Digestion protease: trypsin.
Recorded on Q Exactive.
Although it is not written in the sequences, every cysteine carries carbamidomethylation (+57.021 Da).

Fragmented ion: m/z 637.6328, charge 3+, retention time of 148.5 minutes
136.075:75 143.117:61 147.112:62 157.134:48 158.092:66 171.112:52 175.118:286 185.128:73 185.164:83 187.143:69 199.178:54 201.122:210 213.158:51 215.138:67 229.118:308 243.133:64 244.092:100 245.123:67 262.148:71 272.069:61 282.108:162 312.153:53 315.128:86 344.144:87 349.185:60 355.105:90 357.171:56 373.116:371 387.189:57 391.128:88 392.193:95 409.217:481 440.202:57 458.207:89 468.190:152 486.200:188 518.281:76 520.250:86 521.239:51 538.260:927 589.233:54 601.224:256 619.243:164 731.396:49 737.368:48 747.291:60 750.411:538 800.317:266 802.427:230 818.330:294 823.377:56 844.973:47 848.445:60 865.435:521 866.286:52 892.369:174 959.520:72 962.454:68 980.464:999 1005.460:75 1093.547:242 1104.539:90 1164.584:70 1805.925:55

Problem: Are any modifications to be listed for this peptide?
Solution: No reportable modification.

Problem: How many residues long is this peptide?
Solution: Length: 16 residues.

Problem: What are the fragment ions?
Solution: 175.118 (y1 +R), 262.148 (y2 +S), 409.217 (y3 +F), 538.260 (y4 +E), 750.411 (y6 +IV), 865.435 (y7 +D), 980.464 (y8 +D), 1093.547 (y9 +L), 1164.584 (y10 +A), 391.128 (b3 +ECT), 619.243 (b5 +LD), 747.291 (b6 +Q), 818.330 (b7 +A), 158.092 (y1-NH3), 245.123 (y2-NH3), 392.193 (y3-NH3), 520.250 (y4-H2O), 521.239 (y4-NH3), 962.454 (y8-H2O), 272.069 (b2-H2O), 373.116 (b3-H2O), 486.200 (b4-H2O), 601.224 (b5-H2O), 800.317 (b7-H2O), 157.134 (int(AL-CO)), 185.128 (int(AL)), 185.164 (int(IV-CO)), 187.143 (int(TL-CO)), 201.122 (int(LD-CO)), 213.158 (int(IV)), 215.138 (int(TL)), 229.118 (int(LD)), 244.092 (int(DQ)), 315.128 (int(DQA)), 344.144 (int(LDD))

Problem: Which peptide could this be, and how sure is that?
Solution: ECTLDQALDDIVEFSR
Certainty: 99%

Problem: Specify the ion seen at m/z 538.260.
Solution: m/z 538.260 is identified as y4, representing the last 4 residues (EFSR), charge 1+.